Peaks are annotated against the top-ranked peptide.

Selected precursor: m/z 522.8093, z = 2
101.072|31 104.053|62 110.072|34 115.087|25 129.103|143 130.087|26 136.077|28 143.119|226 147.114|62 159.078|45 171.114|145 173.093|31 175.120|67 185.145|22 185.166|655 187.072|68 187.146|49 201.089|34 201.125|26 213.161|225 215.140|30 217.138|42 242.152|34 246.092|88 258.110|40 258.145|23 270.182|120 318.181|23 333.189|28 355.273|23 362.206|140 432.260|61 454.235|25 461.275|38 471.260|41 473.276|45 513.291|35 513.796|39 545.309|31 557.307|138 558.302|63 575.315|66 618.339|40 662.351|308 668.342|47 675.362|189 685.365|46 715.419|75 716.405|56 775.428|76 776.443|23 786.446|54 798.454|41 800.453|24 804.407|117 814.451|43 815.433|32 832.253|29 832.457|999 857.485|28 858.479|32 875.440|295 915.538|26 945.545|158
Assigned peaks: y1 +K at 147.114 | y3 +SQ at 362.206 | y4 +V at 461.275 | y5 +N at 575.315 | y6 +S at 662.351 | y7 +L at 775.428 | y8 +G at 832.457 | y9 +L at 945.545 | y9(2+) at 473.276 | b2 +VL at 213.161 | b3 +G at 270.182 | y1-18 at 129.103 | y1-17 at 130.087 | y2-17 at 258.145 | y5-18 at 557.307 | y8-18 at 814.451 | y8-17 at 815.433 | a2 at 185.166 | internal-LG-28 at 143.119 | internal-LG at 171.114 | internal-LS at 201.125 | imm. Q at 101.072
Top hit: VLGLSNVSQK (confidence 0.99)
Protein match: Dihydropteroate synthase, DHPS (DEACI_1300, A0A8S0XC08) | Species: Acididesulfobacillus acetoxydans | Observed mass: 1043.604 Da

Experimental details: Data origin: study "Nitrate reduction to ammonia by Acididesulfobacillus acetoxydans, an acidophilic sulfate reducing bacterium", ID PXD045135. Taxonomy: Acididesulfobacillus acetoxydans. Sample details: strain: DSM 29876; material: cells; medium: anoxic basal medium with glycerol and yeast extract; time: mid-exponential phase; treatment: nitrate as electron acceptor (20 mM nitrate). The digestion used trypsin. These are HCD spectra acquired on Orbitrap Exploris 480.